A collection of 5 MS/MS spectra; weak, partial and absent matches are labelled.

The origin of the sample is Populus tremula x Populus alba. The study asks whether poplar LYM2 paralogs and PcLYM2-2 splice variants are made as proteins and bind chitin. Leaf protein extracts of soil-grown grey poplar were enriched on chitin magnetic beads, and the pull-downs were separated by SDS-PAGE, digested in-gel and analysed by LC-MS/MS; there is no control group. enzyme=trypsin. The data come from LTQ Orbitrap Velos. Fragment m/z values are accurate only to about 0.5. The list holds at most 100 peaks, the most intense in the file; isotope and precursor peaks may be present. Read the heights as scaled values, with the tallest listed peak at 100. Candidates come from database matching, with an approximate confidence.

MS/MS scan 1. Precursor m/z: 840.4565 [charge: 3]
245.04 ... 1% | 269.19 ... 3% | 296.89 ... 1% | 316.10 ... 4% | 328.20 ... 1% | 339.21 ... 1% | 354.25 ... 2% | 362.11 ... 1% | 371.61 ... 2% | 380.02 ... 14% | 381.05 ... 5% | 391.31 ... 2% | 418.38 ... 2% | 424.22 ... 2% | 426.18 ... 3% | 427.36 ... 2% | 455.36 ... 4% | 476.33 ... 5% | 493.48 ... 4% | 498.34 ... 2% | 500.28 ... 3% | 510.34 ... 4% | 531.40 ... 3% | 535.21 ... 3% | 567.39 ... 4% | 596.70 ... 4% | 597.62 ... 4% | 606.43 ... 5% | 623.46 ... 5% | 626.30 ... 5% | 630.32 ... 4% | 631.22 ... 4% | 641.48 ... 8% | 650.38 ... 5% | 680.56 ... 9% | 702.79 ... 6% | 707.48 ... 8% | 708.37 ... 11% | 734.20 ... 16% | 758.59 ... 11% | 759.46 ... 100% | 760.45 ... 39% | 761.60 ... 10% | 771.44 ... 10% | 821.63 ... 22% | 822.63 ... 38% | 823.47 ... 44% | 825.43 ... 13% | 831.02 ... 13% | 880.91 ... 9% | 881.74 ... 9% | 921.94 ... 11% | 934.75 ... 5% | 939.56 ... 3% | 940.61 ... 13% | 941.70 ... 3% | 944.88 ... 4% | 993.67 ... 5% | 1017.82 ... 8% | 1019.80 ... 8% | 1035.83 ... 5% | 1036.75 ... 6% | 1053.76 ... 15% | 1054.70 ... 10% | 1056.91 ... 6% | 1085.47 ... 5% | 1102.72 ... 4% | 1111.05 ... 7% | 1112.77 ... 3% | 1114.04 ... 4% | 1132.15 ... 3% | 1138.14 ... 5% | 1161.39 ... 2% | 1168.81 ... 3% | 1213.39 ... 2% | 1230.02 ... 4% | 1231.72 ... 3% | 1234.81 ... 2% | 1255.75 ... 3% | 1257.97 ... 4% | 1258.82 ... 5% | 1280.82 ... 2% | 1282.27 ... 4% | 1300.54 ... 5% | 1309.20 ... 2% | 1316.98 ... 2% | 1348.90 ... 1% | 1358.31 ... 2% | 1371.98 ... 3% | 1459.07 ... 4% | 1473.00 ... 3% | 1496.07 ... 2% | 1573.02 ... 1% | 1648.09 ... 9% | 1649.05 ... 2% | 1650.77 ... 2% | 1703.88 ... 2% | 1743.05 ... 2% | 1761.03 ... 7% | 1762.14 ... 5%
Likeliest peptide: TVVDIIGELLGFNQ(+0.98)FIPPFATAR - weak; or TVVDIIGELLGFN(+0.98)QFIPPFATAR - weak
Positional isomers that this scan does not fully resolve.
What each peak is (best match): {"418.38": "y4", "641.48": "b6", "680.56": "b7-18", "734.20": "y13^2", "759.46": "y7", "760.45": "y7 isotope", "880.91": "b16^2", "940.61": "b9", "941.70": "b9 isotope", "1019.80": "y9", "1053.76": "b10", "1054.70": "b10 isotope", "1257.97": "b12", "1371.98": "b13", "1648.09": "b15", "1649.05": "b15 isotope", "1743.05": "b16-18", "1761.03": "b16", "1762.14": "b16 isotope"}

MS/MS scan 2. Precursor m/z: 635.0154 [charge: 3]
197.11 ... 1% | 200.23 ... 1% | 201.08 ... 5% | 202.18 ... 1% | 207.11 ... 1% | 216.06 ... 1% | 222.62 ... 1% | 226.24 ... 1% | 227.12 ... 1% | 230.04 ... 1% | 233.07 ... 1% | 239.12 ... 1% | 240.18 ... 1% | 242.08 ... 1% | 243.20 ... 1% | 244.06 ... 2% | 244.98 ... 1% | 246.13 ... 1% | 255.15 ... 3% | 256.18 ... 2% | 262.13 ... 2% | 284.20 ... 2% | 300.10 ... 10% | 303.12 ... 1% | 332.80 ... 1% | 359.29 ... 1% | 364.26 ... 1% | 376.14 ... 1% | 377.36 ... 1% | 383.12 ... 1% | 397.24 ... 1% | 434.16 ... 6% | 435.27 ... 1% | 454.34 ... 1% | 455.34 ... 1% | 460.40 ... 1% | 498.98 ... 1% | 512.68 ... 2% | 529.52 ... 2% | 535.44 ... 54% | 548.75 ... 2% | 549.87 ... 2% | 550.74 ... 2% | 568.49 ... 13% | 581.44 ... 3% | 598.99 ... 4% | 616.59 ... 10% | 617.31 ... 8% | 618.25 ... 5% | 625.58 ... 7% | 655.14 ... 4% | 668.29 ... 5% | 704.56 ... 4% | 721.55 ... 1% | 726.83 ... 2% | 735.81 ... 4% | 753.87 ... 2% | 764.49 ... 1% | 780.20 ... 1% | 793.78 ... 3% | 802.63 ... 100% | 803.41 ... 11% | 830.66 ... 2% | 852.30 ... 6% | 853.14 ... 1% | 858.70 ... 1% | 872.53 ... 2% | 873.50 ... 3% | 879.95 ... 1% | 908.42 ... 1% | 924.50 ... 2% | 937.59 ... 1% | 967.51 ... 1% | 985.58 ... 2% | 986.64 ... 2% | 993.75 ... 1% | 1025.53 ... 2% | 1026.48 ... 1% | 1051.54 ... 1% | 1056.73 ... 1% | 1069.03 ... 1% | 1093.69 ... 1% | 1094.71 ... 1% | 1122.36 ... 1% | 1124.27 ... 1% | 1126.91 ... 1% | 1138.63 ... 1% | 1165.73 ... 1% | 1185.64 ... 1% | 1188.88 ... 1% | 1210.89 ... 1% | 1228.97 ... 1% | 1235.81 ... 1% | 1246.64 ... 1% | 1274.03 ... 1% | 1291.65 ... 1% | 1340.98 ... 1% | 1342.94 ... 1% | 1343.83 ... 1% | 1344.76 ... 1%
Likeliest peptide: SLVPVVSKPASGLSFGN(+0.98)SR - strong
What each peak is: {"201.08": "b2", "262.13": "y2", "300.10": "b3", "434.16": "y4", "435.27": "y4 isotope", "535.44": "y16^3", "568.49": "y17^3", "655.14": "y13^2", "668.29": "y6", "704.56": "y14^2", "753.87": "y15^2", "802.63": "y16^2"}

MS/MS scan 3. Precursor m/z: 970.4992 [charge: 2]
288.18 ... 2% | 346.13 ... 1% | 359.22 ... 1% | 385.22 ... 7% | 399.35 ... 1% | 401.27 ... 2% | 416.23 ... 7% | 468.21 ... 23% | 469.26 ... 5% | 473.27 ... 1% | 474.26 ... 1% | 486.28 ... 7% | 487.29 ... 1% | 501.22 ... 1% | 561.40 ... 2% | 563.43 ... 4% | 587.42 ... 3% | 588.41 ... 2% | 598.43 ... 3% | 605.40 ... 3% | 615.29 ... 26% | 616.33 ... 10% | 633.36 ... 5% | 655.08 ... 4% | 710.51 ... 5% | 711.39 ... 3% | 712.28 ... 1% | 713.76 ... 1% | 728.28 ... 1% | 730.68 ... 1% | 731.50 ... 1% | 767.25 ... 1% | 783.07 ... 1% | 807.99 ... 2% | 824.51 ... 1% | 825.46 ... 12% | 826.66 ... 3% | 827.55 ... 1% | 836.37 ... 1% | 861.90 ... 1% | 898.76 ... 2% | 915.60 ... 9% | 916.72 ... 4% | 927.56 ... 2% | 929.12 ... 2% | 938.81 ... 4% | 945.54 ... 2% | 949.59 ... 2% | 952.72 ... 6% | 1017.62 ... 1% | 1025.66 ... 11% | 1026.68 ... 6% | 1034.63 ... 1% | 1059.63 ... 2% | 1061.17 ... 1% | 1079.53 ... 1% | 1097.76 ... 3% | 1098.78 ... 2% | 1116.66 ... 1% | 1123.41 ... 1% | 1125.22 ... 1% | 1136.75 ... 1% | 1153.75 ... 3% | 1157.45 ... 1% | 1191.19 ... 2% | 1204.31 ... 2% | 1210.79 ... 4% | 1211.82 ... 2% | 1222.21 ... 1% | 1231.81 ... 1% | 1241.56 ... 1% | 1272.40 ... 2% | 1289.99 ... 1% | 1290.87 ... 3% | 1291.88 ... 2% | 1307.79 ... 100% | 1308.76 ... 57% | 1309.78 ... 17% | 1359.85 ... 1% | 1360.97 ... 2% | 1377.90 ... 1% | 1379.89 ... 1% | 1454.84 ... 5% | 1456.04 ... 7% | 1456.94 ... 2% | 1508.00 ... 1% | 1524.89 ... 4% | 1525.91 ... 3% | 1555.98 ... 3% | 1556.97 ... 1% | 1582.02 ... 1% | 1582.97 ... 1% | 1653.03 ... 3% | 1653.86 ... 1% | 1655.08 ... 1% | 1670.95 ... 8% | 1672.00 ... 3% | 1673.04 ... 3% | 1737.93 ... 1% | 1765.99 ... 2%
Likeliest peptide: (+57.02)-LVDTFPGQSIDFFGALR - moderate
What each peak is: {"385.22": "b3", "416.23": "y4", "468.21": "b4-18", "469.26": "b4-18 isotope", "486.28": "b4", "487.29": "b4 isotope", "563.43": "y5", "605.40": "a5", "615.29": "b5-18", "616.33": "b5-18 isotope", "633.36": "b5", "710.51": "y6", "711.39": "y6 isotope", "825.46": "y7", "826.66": "y7 isotope", "915.60": "b8", "916.72": "b8 isotope", "1025.66": "y9", "1026.68": "y9 isotope", "1097.76": "b10-18", "1098.78": "b10-18 isotope", "1153.75": "y10", "1210.79": "y11", "1211.82": "y11 isotope", "1290.87": "y12-17", "1291.88": "y12-17 isotope", "1307.79": "y12", "1308.76": "y12 isotope", "1454.84": "y13", "1524.89": "b13", "1525.91": "b13 isotope", "1555.98": "y14", "1556.97": "y14 isotope", "1670.95": "y15", "1672.00": "y15 isotope"}

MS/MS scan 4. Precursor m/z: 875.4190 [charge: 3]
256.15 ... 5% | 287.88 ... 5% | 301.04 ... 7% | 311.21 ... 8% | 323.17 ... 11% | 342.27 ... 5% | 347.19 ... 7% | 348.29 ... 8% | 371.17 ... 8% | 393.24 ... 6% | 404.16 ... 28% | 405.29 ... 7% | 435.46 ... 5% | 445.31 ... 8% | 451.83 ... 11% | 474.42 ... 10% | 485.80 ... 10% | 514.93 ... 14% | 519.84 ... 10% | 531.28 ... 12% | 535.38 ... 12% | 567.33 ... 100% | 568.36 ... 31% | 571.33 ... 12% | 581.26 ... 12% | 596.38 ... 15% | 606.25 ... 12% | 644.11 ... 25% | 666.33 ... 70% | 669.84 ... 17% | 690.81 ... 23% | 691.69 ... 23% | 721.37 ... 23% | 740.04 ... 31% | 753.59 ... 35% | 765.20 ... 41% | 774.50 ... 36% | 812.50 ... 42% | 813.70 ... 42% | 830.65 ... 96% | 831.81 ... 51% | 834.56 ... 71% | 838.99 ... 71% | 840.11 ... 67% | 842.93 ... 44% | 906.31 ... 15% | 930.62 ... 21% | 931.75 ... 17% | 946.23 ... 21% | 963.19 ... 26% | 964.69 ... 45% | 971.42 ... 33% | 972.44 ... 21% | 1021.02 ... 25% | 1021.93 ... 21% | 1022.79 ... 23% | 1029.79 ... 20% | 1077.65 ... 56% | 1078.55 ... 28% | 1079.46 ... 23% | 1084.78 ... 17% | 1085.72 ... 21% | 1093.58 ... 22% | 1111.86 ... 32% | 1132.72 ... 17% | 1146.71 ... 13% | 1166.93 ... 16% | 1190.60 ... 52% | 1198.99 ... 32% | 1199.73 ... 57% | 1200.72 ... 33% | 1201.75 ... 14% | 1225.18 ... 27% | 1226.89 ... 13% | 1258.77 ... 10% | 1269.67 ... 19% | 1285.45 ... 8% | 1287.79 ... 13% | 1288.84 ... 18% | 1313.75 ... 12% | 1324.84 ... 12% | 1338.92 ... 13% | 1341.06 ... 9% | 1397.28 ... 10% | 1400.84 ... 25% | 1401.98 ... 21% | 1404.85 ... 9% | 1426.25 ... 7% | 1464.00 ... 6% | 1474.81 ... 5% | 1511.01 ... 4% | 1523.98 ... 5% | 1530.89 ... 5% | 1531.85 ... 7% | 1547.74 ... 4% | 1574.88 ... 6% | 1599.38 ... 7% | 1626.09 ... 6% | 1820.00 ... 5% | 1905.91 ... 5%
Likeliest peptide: VQAGTTHGVLLFNSN(+0.98)GM(+15.99)DVVYGGDR - strong
What each peak is: {"347.19": "y3", "348.29": "b7^2", "404.16": "y4", "405.29": "y4 isotope", "567.33": "y5", "568.36": "y5 isotope", "644.11": "y12^2", "666.33": "y6", "669.84": "b13^2", "765.20": "y7", "774.50": "y14^2", "830.65": "y15^2", "930.62": "b18^2", "964.69": "b10", "1029.79": "b20^2", "1077.65": "b11", "1078.55": "b11 isotope", "1084.78": "y20^2", "1198.99": "y23^2", "1338.92": "b13", "1400.84": "y13", "1401.98": "y13 isotope", "1547.74": "y14"}

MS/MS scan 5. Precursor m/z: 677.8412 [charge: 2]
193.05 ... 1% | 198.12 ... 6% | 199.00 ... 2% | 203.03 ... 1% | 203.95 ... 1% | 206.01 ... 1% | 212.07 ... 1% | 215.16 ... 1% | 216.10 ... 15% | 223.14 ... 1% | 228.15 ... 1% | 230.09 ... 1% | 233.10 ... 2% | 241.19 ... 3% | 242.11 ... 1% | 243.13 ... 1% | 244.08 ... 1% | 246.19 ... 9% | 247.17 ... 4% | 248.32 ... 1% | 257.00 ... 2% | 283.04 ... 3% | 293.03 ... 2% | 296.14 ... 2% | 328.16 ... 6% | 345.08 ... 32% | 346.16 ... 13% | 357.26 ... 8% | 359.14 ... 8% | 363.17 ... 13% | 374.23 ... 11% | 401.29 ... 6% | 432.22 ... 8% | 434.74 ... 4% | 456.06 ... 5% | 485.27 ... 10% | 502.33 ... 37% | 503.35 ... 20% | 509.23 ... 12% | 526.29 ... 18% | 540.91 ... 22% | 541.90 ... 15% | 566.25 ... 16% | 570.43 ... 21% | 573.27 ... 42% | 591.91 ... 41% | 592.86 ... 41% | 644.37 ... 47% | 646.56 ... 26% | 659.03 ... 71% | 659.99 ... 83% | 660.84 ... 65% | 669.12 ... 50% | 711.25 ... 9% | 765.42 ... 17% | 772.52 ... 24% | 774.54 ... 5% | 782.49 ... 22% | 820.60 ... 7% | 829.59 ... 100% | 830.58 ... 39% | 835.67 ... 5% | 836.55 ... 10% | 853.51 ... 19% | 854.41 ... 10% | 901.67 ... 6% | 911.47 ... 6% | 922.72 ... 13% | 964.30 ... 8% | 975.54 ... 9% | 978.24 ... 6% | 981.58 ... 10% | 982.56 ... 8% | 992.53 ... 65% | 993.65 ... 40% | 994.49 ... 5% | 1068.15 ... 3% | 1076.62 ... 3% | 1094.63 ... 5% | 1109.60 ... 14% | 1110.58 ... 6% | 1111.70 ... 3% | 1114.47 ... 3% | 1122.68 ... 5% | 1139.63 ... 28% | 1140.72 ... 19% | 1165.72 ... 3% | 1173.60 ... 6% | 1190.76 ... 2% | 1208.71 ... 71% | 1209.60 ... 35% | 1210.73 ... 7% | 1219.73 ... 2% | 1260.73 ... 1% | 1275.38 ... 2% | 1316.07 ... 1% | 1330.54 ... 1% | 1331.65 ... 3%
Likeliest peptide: (+57.02)-GTFYGQAAQQVK - weak
What each peak is: {"198.12": "b2-18", "216.10": "b2", "246.19": "y2", "345.08": "b3-18", "357.26": "y3-17", "363.17": "b3", "374.23": "y3", "485.27": "y4-17", "502.33": "y4", "526.29": "b4", "570.43": "y10^2", "573.27": "y5", "644.37": "y6", "669.12": "precursor-18^2", "711.25": "b6", "765.42": "b7-17", "772.52": "y7", "782.49": "b7", "829.59": "y8", "830.58": "y8 isotope", "836.55": "b8-17", "853.51": "b8", "854.41": "b8 isotope", "975.54": "y9-17", "981.58": "b9", "982.56": "b9 isotope", "992.53": "y9", "993.65": "y9 isotope", "1109.60": "b10", "1110.58": "b10 isotope", "1122.68": "y10-17", "1139.63": "y10", "1140.72": "y10 isotope", "1190.76": "b11-18", "1208.71": "b11", "1209.60": "b11 isotope"}